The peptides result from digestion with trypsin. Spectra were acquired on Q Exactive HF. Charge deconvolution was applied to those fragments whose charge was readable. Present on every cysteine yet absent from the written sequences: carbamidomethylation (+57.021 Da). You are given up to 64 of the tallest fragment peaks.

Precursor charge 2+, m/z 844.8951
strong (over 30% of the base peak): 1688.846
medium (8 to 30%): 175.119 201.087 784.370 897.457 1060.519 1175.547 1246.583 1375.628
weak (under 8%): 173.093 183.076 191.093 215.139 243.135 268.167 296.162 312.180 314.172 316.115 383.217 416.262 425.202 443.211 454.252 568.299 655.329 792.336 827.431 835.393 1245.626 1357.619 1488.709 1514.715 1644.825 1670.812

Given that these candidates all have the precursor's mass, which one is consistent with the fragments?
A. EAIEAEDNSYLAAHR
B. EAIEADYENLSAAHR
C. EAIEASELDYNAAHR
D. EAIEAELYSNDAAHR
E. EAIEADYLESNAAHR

E (EAIEADYLESNAAHR).

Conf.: almost certain
Matched peaks: 173.093 a2; 175.119 y1; 183.076 b2-H2O; 201.087 b2; 215.139 internal IE-CO; 243.135 internal IE; 296.162 b3-H2O; 312.180 y2; 314.172 b3; 316.115 internal EAD; 383.217 y3; 425.202 b4-H2O; 443.211 b4; 454.252 y4; 568.299 y5; 655.329 y6; 784.370 y7; 792.336 b7; 897.457 y8; 1060.519 y9; 1175.547 y10; 1246.583 y11; 1357.619 y12-H2O; 1375.628 y12; 1488.709 y13